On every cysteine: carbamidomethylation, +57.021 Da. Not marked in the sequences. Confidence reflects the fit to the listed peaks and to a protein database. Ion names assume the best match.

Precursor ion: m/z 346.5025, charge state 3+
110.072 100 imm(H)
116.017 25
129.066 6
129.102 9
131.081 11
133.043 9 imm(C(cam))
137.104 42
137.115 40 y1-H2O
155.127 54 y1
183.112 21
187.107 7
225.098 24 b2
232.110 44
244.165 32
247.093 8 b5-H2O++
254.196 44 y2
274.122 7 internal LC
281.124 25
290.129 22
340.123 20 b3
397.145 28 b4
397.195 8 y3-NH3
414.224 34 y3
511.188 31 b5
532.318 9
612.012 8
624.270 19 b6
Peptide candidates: {"HSDGNLCVK[Label:13C(6)15N(2)]": "very strong, 99%"}
Chemical formula: C35[13C]6H68N12[15N]2O15S
Precursor error: +0.5 ppm
Intensity explained: 62%
Precursor neutral mass: 1036.486 Da

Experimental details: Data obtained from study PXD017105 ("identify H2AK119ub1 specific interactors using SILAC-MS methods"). The material is from Homo sapiens. Experimental condition: strain: HEK293T; material: nuclear extract pull-down; extract: mononucleosome pull-down, in-gel digest; bait: H2AK119ub1 mononucleosome and unmodified H2A mononucleosome mixed. Enzyme: trypsin. Acquired on Q Exactive with HCD.